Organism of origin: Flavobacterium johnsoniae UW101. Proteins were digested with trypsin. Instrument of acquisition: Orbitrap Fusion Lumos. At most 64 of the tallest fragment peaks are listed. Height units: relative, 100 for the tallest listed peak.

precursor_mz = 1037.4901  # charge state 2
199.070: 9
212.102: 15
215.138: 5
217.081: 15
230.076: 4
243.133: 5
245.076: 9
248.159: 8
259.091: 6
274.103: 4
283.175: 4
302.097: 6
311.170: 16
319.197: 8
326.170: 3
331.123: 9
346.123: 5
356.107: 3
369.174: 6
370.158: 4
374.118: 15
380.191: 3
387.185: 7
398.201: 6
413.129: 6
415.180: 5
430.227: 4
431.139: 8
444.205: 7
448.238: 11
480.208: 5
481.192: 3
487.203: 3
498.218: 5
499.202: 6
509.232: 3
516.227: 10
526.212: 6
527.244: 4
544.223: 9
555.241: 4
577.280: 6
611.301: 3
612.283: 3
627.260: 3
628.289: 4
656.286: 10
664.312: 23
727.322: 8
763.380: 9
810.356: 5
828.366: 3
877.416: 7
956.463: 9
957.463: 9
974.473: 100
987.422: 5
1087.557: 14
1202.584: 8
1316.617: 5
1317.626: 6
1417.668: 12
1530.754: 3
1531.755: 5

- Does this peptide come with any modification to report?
  Modified: yes (deamidation on N3).

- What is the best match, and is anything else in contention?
    LGN(+0.98)EELTNDIPNVSEEATK: probable

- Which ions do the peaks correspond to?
  199.070 = internal SE-H2O, 212.102 = internal PN, 215.138 = internal LT, 217.081 = internal SE, 230.076 = internal ND, 243.133 = internal EL, 245.076 = internal N(+0.98)E, 248.159 = y2, 259.091 = internal EE, 302.097 = internal GN(+0.98)E, 311.170 = internal PNV, 319.197 = y3, 326.170 = internal DIP, 331.123 = internal TND, 346.123 = internal SEE, 356.107 = internal N(+0.98)EE-H2O, 374.118 = internal N(+0.98)EE, 387.185 = a4, 398.201 = internal PNVS, 415.180 = b4, 430.227 = y4-H2O, 431.139 = internal GN(+0.98)EE, 444.205 = internal LTND, 448.238 = y4, 487.203 = internal N(+0.98)EEL, 516.227 = a5, 526.212 = b5-H2O, 527.244 = internal PNVSE, 544.223 = b5, 577.280 = y5, 656.286 = internal PNVSEE, 664.312 = y6, 763.380 = y7, 877.416 = y8, 956.463 = y9-H2O, 957.463 = y9-H2O M+1, 974.473 = y9, 987.422 = b9, 1087.557 = y10, 1202.584 = y11, 1316.617 = y12, 1317.626 = y12 M+1, 1417.668 = y13, 1530.754 = y14, 1531.755 = y14 M+1

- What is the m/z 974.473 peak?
  The ion y9 gives the peak at m/z 974.473; it corresponds to the last 9 residues (PNVSEEATK), charge 1+.

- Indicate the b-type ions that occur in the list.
  b4, b5 and b9.